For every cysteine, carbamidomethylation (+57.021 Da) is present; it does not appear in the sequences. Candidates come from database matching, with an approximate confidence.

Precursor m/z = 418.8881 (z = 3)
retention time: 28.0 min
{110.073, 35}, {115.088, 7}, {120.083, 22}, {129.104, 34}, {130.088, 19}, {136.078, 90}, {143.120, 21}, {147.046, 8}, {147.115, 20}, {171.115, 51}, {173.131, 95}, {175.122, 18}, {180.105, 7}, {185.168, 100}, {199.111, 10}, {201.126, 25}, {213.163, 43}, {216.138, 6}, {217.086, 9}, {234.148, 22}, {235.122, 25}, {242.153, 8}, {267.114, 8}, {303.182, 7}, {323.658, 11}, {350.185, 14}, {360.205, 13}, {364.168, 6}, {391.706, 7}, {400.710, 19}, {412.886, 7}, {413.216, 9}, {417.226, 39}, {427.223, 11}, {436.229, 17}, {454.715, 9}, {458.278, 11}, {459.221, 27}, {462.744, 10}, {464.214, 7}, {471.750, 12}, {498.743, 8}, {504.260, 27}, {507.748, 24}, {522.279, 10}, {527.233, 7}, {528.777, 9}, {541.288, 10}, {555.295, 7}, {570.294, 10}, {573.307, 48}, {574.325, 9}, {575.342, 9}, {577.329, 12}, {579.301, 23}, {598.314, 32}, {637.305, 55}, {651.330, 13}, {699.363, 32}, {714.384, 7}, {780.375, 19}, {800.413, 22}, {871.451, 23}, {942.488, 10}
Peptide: PTDLNHTEISK
Match confidence: 99%
PTMs: none
Elemental formula: C53H87N15O20
Theoretical neutral mass: 1253.6252 Da
Mass error: +13.8 ppm
Backbone bonds with an ion: 8 of 10
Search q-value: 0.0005
Measured neutral mass: 1253.642 Da
Marked peaks:
{110.073, 35} (imm. H), {115.088, 7} (unassigned), {120.083, 22} (unassigned), {129.104, 34} (y1-H2O+), {130.088, 19} (y1-NH3+), {136.078, 90} (unassigned), {143.120, 21} (unassigned), {147.046, 8} (unassigned), {147.115, 20} (y1+), {171.115, 51} (a2+), {173.131, 95} (unassigned), {175.122, 18} (unassigned), {180.105, 7} (unassigned), {185.168, 100} (unassigned), {199.111, 10} (b2+), {201.126, 25} (unassigned), {213.163, 43} (unassigned), {216.138, 6} (y2-H2O+), {217.086, 9} (unassigned), {234.148, 22} (y2+), {235.122, 25} (unassigned), {242.153, 8} (unassigned), {267.114, 8} (unassigned), {303.182, 7} (unassigned), {323.658, 11} (unassigned), {350.185, 14} (unassigned), {360.205, 13} (unassigned), {364.168, 6} (unassigned), {391.706, 7} (unassigned), {400.710, 19} (unassigned), {412.886, 7} (precursor-H2O+++), {413.216, 9} (precursor-NH3+++), {417.226, 39} (unassigned), {427.223, 11} (b4+), {436.229, 17} (unassigned), {454.715, 9} (b8++), {458.278, 11} (unassigned), {459.221, 27} (unassigned), {462.744, 10} (y8-NH3++), {464.214, 7} (unassigned), {471.750, 12} (unassigned), {498.743, 8} (unassigned), {504.260, 27} (unassigned), {507.748, 24} (unassigned), {522.279, 10} (unassigned), {527.233, 7} (unassigned), {528.777, 9} (y9++), {541.288, 10} (unassigned), {555.295, 7} (unassigned), {570.294, 10} (y10-H2O++), {573.307, 48} (unassigned), {574.325, 9} (unassigned), {575.342, 9} (unassigned), {577.329, 12} (y5+), {579.301, 23} (y10++), {598.314, 32} (unassigned), {637.305, 55} (unassigned), {651.330, 13} (unassigned), {699.363, 32} (unassigned), {714.384, 7} (y6+), {780.375, 19} (unassigned), {800.413, 22} (unassigned), {871.451, 23} (unassigned), {942.488, 10} (unassigned)

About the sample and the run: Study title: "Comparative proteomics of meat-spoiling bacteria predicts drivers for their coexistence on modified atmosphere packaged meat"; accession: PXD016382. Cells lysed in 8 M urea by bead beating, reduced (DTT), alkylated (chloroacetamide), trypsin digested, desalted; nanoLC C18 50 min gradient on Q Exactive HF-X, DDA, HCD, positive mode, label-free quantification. Experimental condition: material: bacterial cells; medium: meat simulation medium; time: exponential growth phase. Digestion of the proteins employed trypsin. Acquisition details: instrument Q Exactive HF-X, fragmentation HCD.